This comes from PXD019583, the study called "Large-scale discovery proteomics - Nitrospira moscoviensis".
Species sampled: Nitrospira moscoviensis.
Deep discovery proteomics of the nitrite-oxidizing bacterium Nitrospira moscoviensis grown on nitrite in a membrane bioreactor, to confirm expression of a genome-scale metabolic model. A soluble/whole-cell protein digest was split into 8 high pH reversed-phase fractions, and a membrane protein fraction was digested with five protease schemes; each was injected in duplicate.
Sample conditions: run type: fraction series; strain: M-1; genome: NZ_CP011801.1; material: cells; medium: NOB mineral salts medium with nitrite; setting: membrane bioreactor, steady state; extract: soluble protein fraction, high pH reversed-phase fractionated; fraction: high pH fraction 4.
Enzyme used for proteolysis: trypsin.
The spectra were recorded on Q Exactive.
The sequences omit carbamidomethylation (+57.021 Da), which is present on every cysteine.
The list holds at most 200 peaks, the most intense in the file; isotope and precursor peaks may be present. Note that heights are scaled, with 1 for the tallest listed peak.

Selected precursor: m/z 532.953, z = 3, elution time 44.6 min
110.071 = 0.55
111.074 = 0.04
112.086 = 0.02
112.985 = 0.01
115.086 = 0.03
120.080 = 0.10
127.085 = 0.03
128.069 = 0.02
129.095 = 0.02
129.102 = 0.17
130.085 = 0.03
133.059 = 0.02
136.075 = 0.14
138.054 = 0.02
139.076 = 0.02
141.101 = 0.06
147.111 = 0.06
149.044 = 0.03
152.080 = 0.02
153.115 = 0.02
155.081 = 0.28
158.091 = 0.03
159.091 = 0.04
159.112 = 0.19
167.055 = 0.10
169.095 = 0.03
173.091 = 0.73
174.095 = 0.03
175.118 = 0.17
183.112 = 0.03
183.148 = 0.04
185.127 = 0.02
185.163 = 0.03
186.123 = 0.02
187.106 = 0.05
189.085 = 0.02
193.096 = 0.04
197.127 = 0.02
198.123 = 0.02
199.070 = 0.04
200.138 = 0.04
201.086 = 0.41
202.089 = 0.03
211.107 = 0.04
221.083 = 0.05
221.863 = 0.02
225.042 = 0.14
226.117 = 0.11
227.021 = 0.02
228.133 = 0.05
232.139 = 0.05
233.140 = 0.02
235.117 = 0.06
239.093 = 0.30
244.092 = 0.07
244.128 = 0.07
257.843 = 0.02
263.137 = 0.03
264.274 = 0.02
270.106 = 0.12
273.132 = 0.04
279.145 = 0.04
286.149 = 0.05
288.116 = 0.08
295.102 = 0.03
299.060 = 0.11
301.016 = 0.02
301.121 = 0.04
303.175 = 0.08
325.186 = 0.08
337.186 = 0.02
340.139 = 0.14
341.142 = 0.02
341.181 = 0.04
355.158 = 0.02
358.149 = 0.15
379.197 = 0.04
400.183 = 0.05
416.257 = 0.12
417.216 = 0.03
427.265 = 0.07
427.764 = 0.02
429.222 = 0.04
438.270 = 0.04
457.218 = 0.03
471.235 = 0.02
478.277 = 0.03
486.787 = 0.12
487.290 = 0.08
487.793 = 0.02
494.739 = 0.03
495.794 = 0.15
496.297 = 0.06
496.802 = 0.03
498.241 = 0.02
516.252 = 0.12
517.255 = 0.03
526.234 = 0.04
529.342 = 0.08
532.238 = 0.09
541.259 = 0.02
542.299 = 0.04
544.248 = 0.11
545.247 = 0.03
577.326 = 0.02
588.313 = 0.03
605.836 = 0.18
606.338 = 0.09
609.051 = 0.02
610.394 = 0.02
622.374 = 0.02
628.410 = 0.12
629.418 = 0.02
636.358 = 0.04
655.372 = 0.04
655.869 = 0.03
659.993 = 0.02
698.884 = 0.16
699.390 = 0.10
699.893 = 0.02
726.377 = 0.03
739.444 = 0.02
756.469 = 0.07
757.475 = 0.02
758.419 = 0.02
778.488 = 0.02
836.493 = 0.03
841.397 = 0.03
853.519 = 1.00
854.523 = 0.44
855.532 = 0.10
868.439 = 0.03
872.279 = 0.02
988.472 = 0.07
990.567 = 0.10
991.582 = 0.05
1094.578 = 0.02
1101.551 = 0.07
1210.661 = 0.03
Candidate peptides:
  AESVGYHPQVILAGR [confident, 99%]
Modified residues: none
Monoisotopic mass: 1595.8420 Da
Matched intensity: 62%
Bonds covered: 13 of 14
Protein: UDP-glucose/GDP-mannose dehydrogenase family protein (NITMOv2_3370, A0A0K2GGL3)
Species: Nitrospira moscoviensis
Precursor neutral mass: 1595.837 Da
Ions assigned: 110.071 immonium H; 111.074 immonium H isotope; 112.086 immonium R-NH3; 136.075 immonium Y; 158.091 y1-NH3; 159.112 int SV-CO; 169.095 int SV-H2O; 173.091 a2; 174.095 a2 isotope; 175.118 y1; 185.127 int LA; 187.106 int SV; 198.123 int PQ-CO; 200.138 int QV-CO; 201.086 b2; 202.089 b2 isotope; 226.117 int PQ; 228.133 int QV; 232.139 y2; 233.140 y2 isotope; 235.117 int HP; 244.128 int SVG; 270.106 b3-H2O; 286.149 y3-NH3; 288.116 b3; 303.175 y3; 325.186 int PQV; 358.149 int GYH; 416.257 y4; 427.265 y8++; 427.764 y8++ isotope; 438.270 int PQVI; 457.218 int VGYH; 495.794 y9++; 496.297 y9++ isotope; 496.802 y9++ 2nd isotope; 526.234 int YHPQ; 529.342 y5; 577.326 y10++; 605.836 y11++; 606.338 y11++ isotope; 628.410 y6; 629.418 y6 isotope; 655.372 y12++; 655.869 y12++ isotope; 698.884 y13++; 699.390 y13++ isotope; 699.893 y13++ 2nd isotope; 739.444 y7-NH3; 756.469 y7; 757.475 y7 isotope; 836.493 y8-NH3; 853.519 y8; 854.523 y8 isotope; 855.532 y8 2nd isotope; 1210.661 y11